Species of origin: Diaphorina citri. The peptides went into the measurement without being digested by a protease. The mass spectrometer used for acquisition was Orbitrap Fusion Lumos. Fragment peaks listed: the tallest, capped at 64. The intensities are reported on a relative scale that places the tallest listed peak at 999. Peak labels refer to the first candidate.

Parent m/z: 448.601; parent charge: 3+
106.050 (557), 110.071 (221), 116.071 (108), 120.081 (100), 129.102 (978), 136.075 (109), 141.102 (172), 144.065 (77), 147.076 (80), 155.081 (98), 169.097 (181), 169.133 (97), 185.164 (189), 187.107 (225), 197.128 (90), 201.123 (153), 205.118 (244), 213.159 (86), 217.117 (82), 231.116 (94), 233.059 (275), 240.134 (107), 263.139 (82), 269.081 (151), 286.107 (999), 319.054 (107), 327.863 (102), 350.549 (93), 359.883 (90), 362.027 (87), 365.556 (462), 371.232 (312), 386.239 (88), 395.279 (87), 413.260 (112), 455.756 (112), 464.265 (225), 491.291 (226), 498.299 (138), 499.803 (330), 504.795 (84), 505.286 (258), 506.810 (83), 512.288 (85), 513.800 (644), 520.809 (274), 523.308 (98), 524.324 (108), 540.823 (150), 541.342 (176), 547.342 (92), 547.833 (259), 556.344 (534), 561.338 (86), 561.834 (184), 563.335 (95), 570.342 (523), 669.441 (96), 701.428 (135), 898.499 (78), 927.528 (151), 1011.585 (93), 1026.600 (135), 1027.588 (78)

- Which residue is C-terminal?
  Serine, symbol S.

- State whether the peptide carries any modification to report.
  Nope.

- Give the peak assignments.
  106.050 = y1 +S, 205.118 = y2 +V, 541.342 = b5, 669.441 = b6 +K, 927.528 = b8 +EE, 464.265 = b8^2+, 1026.600 = b9 +V, 513.800 = b9^2+, 570.342 = b10^2+ +L, 187.107 = y2-H2O, 169.097 = b2-NH3, 395.279 = b4-H2O, 524.324 = b5-NH3, 455.756 = b8-NH3^2+, 504.795 = b9-H2O^2+, 505.286 = b9-NH3^2+, 561.338 = b10-H2O^2+, 561.834 = b10-NH3^2+

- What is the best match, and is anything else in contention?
  KGKVQKEEVLVS, probability 99%